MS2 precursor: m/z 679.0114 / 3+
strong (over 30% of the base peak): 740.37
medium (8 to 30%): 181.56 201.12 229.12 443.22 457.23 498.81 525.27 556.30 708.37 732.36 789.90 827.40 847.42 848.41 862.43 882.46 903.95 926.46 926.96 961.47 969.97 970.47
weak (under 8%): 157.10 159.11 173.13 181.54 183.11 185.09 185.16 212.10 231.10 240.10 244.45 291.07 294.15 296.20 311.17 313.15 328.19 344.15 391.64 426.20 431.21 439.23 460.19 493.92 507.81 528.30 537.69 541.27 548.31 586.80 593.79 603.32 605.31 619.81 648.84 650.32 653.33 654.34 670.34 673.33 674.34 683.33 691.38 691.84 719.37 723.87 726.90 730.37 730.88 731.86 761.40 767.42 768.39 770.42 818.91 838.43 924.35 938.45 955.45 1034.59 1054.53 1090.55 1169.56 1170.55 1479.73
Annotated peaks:
294.15	y2 +M(+15.99)K
431.21	y3 +H
673.33	y5 +EL
827.40	y7 +GP
955.45	y8 +Q
1054.53	y9 +V
1169.56	y10 +D
691.84	y12²⁺ +NV
1479.73	y13 +P
740.37	y13²⁺
789.90	y14²⁺ +V
847.42	y15²⁺ +D
903.95	y16²⁺ +I
961.47	y17²⁺ +D
229.12	b2 +LD
457.23	b4 +ID
556.30	b5 +V
938.45	y8-NH3
683.33	y12-NH3²⁺
708.37	y13-CH4SO²⁺
862.43	b16-H2O²⁺
201.12	a2
528.30	a5
212.10	internal PN
311.17	internal VPN
328.19	internal IDV
344.15	internal DID
426.20	internal DVPN
443.22	internal DIDV
525.27	internal PNVDV
Ranked matches:
1) LDIDVPNVDVQGPELHM(+15.99)K (99%)
Modifications: oxidation on M17
Formula: C88H143N23O30S
Calculated mass: 2034.0092 Da
Precursor mass error: +1.6 ppm
Share of listed intensity explained: 52%
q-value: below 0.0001
Protein's organism: Mus musculus
Measured neutral mass: 2034.012 Da

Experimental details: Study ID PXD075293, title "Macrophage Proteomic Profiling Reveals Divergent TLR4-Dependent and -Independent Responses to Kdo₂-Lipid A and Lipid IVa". organism=Mus musculus. Sample conditions: strain: immortalized bone-marrow-derived macrophages (iBMDM); material: cells; genotype: wild type; treatment: Pam3CSK4 priming then transfected Kdo2-lipid A (double stimulation); time: 6 h priming then 24 h transfection. The digestion used trypsin. Fragmentation by HCD; spectra measured on LTQ Orbitrap Elite.